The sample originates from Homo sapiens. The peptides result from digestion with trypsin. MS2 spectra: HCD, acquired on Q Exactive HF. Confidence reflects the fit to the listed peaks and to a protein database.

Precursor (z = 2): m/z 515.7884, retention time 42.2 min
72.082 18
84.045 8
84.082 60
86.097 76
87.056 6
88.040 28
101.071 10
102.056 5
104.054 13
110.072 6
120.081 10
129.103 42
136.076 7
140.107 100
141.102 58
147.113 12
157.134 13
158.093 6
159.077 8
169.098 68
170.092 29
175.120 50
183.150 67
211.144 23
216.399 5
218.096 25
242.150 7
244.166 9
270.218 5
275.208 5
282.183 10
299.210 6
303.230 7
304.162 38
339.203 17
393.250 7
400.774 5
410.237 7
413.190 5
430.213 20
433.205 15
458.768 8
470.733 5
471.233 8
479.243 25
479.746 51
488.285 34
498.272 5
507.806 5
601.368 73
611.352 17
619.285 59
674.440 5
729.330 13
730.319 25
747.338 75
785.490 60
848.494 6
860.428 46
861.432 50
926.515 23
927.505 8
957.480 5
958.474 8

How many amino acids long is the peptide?
A total of 7 residues.

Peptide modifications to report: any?
Yes, specifically propionylation on K3 and propionylation on K5.

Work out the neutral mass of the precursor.
The neutral mass is 1029.562 Da, from (m/z − 1.00728) × 2.

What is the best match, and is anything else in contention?
NMK(+56.03)LK(+56.03)ER (90%)

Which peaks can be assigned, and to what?
84.045 = imm E-H2O | 86.097 = imm L/I | 87.056 = a1+ | 102.056 = imm E | 104.054 = imm M | 158.093 = y1-NH3+ | 175.120 = y1+ | 218.096 = a2+ | 304.162 = y2+ | 393.250 = y5++ | 413.190 = b3-NH3+ | 430.213 = b3+ | 458.768 = y6++ | 488.285 = y3+ | 601.368 = y4+ | 785.490 = y5+

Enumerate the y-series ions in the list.
y1, y2, y3, y4, y5 and y6.